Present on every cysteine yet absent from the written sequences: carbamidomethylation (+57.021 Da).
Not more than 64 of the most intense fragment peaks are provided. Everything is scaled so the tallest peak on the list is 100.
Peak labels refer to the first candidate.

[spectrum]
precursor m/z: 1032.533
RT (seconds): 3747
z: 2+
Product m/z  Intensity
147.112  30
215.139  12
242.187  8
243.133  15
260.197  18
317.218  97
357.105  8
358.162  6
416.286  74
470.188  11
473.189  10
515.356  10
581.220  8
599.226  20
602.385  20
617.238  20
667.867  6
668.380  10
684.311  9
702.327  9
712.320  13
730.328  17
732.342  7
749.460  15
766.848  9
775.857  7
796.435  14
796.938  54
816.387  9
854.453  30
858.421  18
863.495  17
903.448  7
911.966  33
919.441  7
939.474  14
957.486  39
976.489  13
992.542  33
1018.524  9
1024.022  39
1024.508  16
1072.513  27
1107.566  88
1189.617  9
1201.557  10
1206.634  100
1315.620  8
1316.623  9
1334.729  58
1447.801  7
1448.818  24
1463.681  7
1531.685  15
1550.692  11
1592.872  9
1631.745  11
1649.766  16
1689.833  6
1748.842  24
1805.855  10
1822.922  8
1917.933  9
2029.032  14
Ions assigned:
147.112  y1
260.197  y2
317.218  y3
416.286  y4
515.356  y5
602.385  y6
749.460  y7
863.495  y8
992.542  y9
1107.566  y10
1206.634  y11
1334.729  y12
667.867  y12++
1447.801  y13
796.435  y15++
243.133  b2
358.162  b3
473.189  b4
617.238  b6
730.328  b7
858.421  b8
957.486  b9
1072.513  b10
1201.557  b11
1917.933  b18
242.187  y2-H2O
1189.617  y11-NH3
599.226  b6-H2O
712.320  b7-H2O
939.474  b9-H2O
1531.685  b14-H2O
1631.745  b15-NH3
215.139  a2
702.327  a7
1024.022  parent-NH3++
Peptide call: LEDDGSLKVDENFSVVGLK
Reliability: high, 99%
PTMs: none | Chemical formula: C90H146N22O33 | Calculated monoisotopic mass: 2063.0423 Da | Share of listed intensity explained: 70% | Cleavages seen: 16 of 18 | From protein: Rieske domain-containing protein (SMACR_09295, A0A8S9A1D5) | Neutral mass: 2063.051 Da | Order taken from the database: L1-E2, G5-S6

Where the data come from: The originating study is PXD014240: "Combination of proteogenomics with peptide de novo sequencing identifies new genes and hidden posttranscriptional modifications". This sample is of Sordaria macrospora origin. Recorded for this sample: strain: R19027 (wild type); genotype: wild type; genome: PRJNA391581; material: mycelium; time: 7 days; medium: BMM liquid medium; method: trypsin digestion, pH 8. Digestion enzyme: trypsin.